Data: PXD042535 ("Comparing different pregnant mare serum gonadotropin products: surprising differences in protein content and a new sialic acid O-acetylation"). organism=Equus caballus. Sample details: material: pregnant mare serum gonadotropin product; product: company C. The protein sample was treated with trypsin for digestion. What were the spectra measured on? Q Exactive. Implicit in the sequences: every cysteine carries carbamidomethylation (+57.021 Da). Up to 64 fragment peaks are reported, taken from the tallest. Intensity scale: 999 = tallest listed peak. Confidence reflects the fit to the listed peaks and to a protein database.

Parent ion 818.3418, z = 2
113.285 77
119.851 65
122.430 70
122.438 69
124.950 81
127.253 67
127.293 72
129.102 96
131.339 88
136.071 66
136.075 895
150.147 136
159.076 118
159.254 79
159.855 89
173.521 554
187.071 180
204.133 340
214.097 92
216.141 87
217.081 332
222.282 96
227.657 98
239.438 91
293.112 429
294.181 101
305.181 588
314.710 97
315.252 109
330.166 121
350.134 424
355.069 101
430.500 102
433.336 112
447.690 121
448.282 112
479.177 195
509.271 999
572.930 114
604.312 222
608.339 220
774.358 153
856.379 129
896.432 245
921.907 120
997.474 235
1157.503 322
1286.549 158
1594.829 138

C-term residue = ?
Lysine, K.

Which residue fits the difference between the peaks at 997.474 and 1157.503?
The spacing comes out at 160.029. That corresponds to cysteine (C) with carbamidomethylation, residue mass 160.031.

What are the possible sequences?
DAYECTCQVGFTGK 99%

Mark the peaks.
{"129.102": "y_1-H2O", "136.075": "Y immonium", "159.076": "a_2", "187.071": "b_2", "204.133": "y_2", "293.112": "internal YE", "305.181": "y_3", "350.134": "b_3", "479.177": "b_4", "509.271": "y_5", "608.339": "y_6", "896.432": "y_8", "997.474": "y_9", "1157.503": "y_10", "1286.549": "y_11"}

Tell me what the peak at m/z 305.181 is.
The ion y_3 accounts for m/z 305.181: the last 3 residues (TGK), charge 1+.

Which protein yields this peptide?
Neurogenic locus notch homolog protein 2 (NOTCH2, A0A9L0RJG7), residues 127 to 140.

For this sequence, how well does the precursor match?
Against the calculated m/z of 818.3425, the error is -0.9 ppm.